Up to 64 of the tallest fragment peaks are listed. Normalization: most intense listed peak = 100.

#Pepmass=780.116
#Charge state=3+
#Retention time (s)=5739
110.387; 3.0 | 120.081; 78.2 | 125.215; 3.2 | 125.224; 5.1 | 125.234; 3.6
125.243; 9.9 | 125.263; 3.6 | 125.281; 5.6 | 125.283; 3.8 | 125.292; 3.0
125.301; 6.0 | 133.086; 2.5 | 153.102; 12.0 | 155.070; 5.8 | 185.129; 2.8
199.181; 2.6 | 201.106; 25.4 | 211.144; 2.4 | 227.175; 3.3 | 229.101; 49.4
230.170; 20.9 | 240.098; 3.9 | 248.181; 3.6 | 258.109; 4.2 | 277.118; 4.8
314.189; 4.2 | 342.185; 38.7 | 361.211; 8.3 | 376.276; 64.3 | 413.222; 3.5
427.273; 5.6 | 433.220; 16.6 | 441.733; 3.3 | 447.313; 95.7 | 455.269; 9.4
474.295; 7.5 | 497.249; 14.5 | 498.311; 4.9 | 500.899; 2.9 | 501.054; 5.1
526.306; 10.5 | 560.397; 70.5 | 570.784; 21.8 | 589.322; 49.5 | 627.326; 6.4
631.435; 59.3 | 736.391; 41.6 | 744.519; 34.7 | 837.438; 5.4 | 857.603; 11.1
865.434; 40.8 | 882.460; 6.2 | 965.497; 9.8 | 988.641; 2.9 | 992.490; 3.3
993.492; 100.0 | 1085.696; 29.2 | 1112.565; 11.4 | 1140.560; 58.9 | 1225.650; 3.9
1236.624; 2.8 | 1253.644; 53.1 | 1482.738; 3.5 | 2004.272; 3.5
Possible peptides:
* [TMT6plex]-MLDFEQFLPMLLAIAK[TMT6plex]: 99%
Theoretical neutral mass: 2337.3246 Da; Cleavages seen: 15 of 15; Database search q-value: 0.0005; Neutral mass: 2337.326 Da; Stretches of unproven order: none
Fragment annotation:
y1: 376.276
y2: 447.313
y3: 560.397
y4: 631.435
y5: 744.519
y6: 857.603
y7: 988.641
y8: 1085.696
b1: 361.211
b2: 474.295
b3: 589.322
b4: 736.391
b5: 865.434
b6: 993.492
b7: 1140.560
b8: 1253.644
b8-NH3: 1236.624
a5: 837.438
a6: 965.497
a7: 1112.565
a8: 1225.650
internal LA: 185.129
internal LL-CO: 199.181
internal PM-CO: 201.106
internal LP: 211.144
internal LL: 227.175
internal PM: 229.101
internal EQ-H2O: 240.098
internal EQ: 258.109
internal FE: 277.118
internal LPM: 342.185
internal LPML: 455.269
internal PMLLA: 526.306
Imm-F: 120.081
cleaved tag: 230.170

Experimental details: organism=Gadus morhua. Juvenile male Atlantic cod were injected with the Ppar agonists WY-14,643 or GW501516 at low and high dose, or with solvent control. Liver proteomics with TMT 10-plex labelling was used to study effects on lipid metabolism. Sample details: material: liver. The digesting enzyme was trypsin. Fragmentation was carried out by HCD, with Q Exactive as the instrument.